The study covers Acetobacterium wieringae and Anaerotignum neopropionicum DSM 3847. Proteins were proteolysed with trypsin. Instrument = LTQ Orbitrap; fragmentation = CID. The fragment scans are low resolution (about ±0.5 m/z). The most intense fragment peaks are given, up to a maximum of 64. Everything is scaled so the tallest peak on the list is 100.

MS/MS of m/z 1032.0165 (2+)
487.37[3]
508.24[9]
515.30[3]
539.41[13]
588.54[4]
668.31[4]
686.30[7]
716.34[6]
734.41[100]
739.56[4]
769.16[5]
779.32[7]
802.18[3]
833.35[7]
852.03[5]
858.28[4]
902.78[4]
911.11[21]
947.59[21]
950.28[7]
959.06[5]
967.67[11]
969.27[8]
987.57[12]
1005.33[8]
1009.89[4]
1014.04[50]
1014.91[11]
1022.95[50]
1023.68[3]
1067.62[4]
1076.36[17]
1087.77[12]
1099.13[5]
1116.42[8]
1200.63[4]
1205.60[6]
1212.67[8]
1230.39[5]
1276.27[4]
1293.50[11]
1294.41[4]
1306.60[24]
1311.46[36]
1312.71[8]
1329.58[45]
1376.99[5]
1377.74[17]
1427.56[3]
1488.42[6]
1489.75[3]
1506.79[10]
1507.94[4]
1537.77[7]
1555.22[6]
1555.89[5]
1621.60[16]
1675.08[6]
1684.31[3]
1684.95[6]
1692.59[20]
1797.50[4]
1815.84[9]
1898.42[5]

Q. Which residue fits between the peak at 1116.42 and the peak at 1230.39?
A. The step is 113.97; asparagine (N) has residue mass 114.04 and matches it.

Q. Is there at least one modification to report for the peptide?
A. None to report.

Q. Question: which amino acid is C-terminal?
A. Lysine, written K.

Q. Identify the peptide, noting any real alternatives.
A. {"ELKADEATEENVPEFITK": "near certain"}

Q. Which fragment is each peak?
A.
- y4+, 508.24
- y6+, 734.41
- y7+, 833.35
- y8+, 947.59
- y9+, 1076.36
- y10+, 1205.60
- y11+, 1306.60
- y12+, 1377.74
- y13+, 1506.79
- y14+, 1621.60
- y15+, 1692.59
- y16++, 911.11
- y17++, 967.67
- b6+, 686.30
- b8+, 858.28
- b9+, 987.57
- b10+, 1116.42
- b11+, 1230.39
- b12+, 1329.58
- b16+, 1815.84
- y6-H2O+, 716.34
- y13-NH3+, 1489.75
- b6-H2O+, 668.31
- b11-H2O+, 1212.67
- b12-H2O+, 1311.46
- b12-NH3+, 1312.71
- b14-H2O+, 1537.77
- parent-H2O++, 1022.95
- y13+ isotope, 1507.94

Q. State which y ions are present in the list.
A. y4, y6, y7, y8, y9, y10, y11, y12, y13, y14, y15, y16 and y17.